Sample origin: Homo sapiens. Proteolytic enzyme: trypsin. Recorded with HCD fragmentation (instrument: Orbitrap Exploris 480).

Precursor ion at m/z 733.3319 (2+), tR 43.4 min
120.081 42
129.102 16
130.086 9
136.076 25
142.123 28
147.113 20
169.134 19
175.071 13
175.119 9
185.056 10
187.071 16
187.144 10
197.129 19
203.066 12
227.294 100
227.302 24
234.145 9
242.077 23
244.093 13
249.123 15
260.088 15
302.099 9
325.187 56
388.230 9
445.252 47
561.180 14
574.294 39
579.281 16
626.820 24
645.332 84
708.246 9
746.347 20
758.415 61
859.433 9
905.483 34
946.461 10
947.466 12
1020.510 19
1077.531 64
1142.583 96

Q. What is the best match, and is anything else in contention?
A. DSGEGDFLAEGGGVR
Reliability: almost certain, 99%
Could also be: nothing close

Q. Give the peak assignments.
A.
y1	175.12
y4	388.23
y5	445.25
y6	574.29
y7	645.33
y8	758.42
y9	905.48
y10	1020.51
y11	1077.53
b2	203.07
b3	260.09
b6	561.18
b7	708.25
b2-18	185.06
b3-18	242.08
a2	175.07
int GE	187.07
int GEG	244.09
int EGD	302.10
immonium F	120.08

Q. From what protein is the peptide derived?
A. Fibrinogen alpha chain (FGA, P02671), residues 21 to 35.